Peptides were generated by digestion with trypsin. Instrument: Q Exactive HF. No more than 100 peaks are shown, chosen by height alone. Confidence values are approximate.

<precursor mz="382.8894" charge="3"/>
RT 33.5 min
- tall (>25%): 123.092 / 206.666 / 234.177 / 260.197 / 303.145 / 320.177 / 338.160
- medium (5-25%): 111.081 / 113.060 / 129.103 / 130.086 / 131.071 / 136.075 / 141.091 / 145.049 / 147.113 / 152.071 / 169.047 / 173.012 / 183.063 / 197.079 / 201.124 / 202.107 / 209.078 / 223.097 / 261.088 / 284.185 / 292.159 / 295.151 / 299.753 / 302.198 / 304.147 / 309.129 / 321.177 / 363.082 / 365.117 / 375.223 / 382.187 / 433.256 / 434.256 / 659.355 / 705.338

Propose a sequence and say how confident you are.
* YRIPEIDIK (99%)

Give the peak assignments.
320.177 b_2+, 260.197 y_2+, 303.145 b_2-NH3+, 147.113 y_1+, 433.256 b_3+, 130.086 y_1-NH3+, 129.103 y_1-H2O+, 659.355 b_5+, 136.075 imm Y, 304.147 b_2-NH3+ 13C, 375.223 y_3+, 321.177 b_2+ 13C, 434.256 b_3+ 13C

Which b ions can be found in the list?
b2, b3 and b5.

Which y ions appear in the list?
y1, y2 and y3.

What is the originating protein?
non-specific serine/threonine protein kinase (PF0473, Q8U3J3), residues 44 to 52; it is shared, with other genes numbering 1.

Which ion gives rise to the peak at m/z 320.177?
The m/z 320.177 peak is b_2+, meaning the first 2 residues (YR), charge 1+.